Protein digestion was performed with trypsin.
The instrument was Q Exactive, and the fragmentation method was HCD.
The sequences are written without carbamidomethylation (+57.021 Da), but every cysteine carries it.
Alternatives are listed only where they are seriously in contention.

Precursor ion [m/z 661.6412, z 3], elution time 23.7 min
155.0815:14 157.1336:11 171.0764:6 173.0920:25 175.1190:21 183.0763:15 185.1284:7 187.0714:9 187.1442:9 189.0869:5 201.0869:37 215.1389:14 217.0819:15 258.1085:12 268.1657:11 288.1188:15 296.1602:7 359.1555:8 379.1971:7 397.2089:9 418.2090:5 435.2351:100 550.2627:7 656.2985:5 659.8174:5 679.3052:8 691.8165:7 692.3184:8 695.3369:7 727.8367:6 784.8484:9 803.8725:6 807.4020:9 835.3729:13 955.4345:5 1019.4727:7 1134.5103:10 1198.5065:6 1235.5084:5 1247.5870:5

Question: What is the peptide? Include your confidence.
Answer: EAITDAALDM(ox)EKEDPYR, 0.99

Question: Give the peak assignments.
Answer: y3 435.2351 | b2 201.0869 | a2 173.0920 | y1 175.1190 | internal-TDA 288.1188 | internal-TD 217.0819 | b2-H2O 183.0763 | internal-IT 215.1389 | y14²⁺ 835.3729 | internal-DAA 258.1085 | internal-AI-CO 157.1336 | y9-CH4SO 1134.5103 | y13²⁺ 784.8484 | internal-DA 187.0714 | b4-H2O 397.2089 | internal-IT-CO 187.1442 | y6 807.4020 | internal-TDAA 359.1555 | y5 679.3052 | y11²⁺+i 692.3184 | internal-AI 185.1284 | y4 550.2627 | b3-H2O 296.1602 | y11²⁺ 691.8165 | y9 1198.5065 | y10²⁺ 656.2985 | internal-TD-CO 189.0869 | y10-CH4SO 1247.5870 | y3-NH3 418.2090 | y11-CH4SO²⁺ 659.8174